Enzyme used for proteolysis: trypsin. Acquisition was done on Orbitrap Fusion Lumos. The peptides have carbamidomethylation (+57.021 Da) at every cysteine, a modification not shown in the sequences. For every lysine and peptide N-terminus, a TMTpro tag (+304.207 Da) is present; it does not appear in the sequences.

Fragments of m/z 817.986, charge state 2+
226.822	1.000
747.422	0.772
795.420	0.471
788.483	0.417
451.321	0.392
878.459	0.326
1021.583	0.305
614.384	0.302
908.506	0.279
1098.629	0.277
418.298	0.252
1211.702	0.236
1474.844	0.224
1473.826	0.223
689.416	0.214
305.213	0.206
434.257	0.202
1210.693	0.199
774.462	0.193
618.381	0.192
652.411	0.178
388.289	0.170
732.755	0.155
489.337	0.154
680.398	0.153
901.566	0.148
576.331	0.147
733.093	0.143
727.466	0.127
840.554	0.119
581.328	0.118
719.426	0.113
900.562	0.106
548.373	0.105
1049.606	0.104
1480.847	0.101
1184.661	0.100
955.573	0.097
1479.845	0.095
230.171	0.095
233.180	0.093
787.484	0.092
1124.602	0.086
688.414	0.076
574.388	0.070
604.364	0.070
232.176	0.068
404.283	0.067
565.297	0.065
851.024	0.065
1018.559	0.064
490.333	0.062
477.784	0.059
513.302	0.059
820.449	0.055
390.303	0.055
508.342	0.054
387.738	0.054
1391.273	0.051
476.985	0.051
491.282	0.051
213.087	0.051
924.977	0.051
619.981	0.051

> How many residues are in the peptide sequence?
The peptide has 8 residues.

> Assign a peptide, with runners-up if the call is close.
EFVDLIYK
ID confidence: 99%
Next best: n/a

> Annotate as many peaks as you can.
{"intact tag": 305.21, "b1+": 434.26, "y1+": 451.32, "b2+": 581.33, "y2+": 614.38, "a3+": 652.41, "b3+": 680.40, "y3+": 727.47, "b4+": 795.42, "y4+": 840.55, "b5+": 908.51, "y5+": 955.57, "b6+": 1021.58, "b7+": 1184.66}

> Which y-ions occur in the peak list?
y1, y2, y3, y4 and y5.